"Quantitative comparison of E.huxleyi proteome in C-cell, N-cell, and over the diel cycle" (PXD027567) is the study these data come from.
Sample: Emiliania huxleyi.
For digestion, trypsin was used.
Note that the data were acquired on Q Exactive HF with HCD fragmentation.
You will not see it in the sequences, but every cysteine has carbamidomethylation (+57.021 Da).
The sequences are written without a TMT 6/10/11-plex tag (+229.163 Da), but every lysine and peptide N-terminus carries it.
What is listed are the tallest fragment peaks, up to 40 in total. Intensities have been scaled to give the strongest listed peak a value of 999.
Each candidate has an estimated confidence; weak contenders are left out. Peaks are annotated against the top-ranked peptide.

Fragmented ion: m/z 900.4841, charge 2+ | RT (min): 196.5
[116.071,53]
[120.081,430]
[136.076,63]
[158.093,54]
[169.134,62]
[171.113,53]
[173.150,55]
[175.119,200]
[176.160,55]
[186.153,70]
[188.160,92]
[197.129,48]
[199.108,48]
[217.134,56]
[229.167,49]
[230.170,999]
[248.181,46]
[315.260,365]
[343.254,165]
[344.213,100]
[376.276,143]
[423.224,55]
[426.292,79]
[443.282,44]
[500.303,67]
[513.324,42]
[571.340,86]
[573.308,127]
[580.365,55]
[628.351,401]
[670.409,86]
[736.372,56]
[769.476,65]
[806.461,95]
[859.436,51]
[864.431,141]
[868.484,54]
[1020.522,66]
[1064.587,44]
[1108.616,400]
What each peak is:
120.081  Imm-F
158.093  y1-NH3
175.119  y1
230.170  tag ion
315.260  a1
343.254  b1
426.292  b2-CH4SO
513.324  b3-CH4SO
628.351  b4-CH4SO
868.484  p-CH4SO(2+)
1108.616  y10
Proposed peptide: IM(ox)SDPFVGTLTFAR [60%]